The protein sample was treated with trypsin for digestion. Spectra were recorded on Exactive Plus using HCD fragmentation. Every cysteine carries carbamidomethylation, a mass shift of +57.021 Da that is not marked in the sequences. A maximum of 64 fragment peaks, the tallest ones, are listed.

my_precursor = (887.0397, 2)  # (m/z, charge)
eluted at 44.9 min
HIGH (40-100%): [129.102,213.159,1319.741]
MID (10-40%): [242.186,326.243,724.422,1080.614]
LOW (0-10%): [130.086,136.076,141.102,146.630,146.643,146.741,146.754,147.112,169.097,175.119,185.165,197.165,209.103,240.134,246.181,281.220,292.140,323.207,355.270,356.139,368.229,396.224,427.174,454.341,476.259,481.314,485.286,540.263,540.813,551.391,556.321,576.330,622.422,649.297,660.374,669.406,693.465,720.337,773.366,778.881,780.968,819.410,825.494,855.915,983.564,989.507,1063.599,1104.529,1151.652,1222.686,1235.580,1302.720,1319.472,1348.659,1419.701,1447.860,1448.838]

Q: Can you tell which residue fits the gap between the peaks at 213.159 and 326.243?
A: Peak-to-peak difference 113.084; matches leucine or isoleucine (L/I), residue mass 113.084.

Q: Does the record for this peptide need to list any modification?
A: Nope.

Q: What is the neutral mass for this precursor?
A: Neutral mass = 2 × (m/z − 1.00728) = 1772.065 Da.

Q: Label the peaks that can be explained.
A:
ion	m/z
y1 +R	175.119
y5	485.286
y6 +A	556.321
y7 +I	669.406
y9 +GV	825.494
y11 +GT	983.564
y12 +P	1080.614
y12(2+)	540.813
y13 +A	1151.652
y13(2+)	576.330
y14 +A	1222.686
y15 +P	1319.741
y15(2+)	660.374
y16(2+) +K	724.422
y17(2+) +L	780.968
b2 +VL	213.159
b3 +L	326.243
b4 +K	454.341
b5 +P	551.391
b6 +A	622.422
b7 +A	693.465
y15-17	1302.720
a2	185.165
internal-PA-28	141.102
internal-PA	169.097
internal-PAA	240.134
internal-LK	242.186
internal-LLK	355.270
internal-KPAA	368.229

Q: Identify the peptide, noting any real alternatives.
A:
* VLLKPAAPGTGVIAGGPVR	confident

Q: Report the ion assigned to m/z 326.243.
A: Assignment for m/z 326.243: b3, i.e. the first 3 residues (VLL), charge 1+.

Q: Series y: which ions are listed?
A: y1, y5, y6, y7, y9, y11, y12, y13, y14, y15, y16 and y17.

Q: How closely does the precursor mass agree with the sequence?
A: Error in ppm: -1.3 (calculated m/z 887.0409).